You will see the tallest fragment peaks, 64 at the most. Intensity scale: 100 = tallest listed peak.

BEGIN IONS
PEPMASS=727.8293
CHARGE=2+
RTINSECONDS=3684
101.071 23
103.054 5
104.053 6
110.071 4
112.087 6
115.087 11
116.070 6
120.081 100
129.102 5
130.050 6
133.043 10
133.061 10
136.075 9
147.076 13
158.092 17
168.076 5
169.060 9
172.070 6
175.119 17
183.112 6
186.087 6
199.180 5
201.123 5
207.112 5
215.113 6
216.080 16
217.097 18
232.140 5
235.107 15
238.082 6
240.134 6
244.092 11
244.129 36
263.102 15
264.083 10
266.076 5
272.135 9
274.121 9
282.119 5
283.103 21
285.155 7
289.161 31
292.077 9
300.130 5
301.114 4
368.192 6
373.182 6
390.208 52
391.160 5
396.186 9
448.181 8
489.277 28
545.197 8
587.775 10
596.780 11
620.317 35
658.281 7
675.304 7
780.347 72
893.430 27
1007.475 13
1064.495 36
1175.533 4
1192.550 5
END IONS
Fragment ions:
y1 +R: 175.119
y2 +G: 232.140
y3 +G: 289.161
y4 +T: 390.208
y5 +V: 489.277
y6 +M: 620.317
y7 +C(cam): 780.347
y8 +L: 893.430
y9 +N: 1007.475
y10 +G: 1064.495
y11 +Q: 1192.550
y11²⁺: 596.780
b2 +FD: 263.102
b3 +Q: 391.160
b4 +G: 448.181
b6 +NL: 675.304
y1-NH3: 158.092
y2-NH3: 215.113
y3-NH3: 272.135
y4-NH3: 373.182
y11-NH3: 1175.533
y11-H2O²⁺: 587.775
b5-NH3: 545.197
b6-NH3: 658.281
a2: 235.107
int GN: 172.070
int VT-H2O: 183.112
int QG: 186.087
int VT: 201.123
int DQ: 244.092
int C(cam)M-CO: 264.083
int LC(cam): 274.121
int GNL: 285.155
int C(cam)M: 292.077
int QGN: 300.130
int DQG: 301.114
Q immonium: 101.071
M immonium: 104.053
R-NH3 immonium: 112.087
F immonium: 120.081
C(cam) immonium: 133.043
Candidate peptides:
1. FDQGNLC(cam)MVTGGR (99%)
Modified residues: carbamidomethylation on C7; Formula: C59H95N19O20S2; Calculated mass: 1453.6442 Da; Mass error: -0.1 ppm; Explained intensity: 75%; Backbone bonds with an ion: 11 of 12; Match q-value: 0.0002; Protein's organism: Brugia malayi

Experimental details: Biological source: Brugia malayi. Conditions of this sample: material: microfilariae; time: microfilariae; treatment: PNGase F deglycosylation in 18O water; extract: total tryptic peptides (no enrichment). Protease for the digest: trypsin. Precursors were fragmented using HCD; instrument: Q Exactive.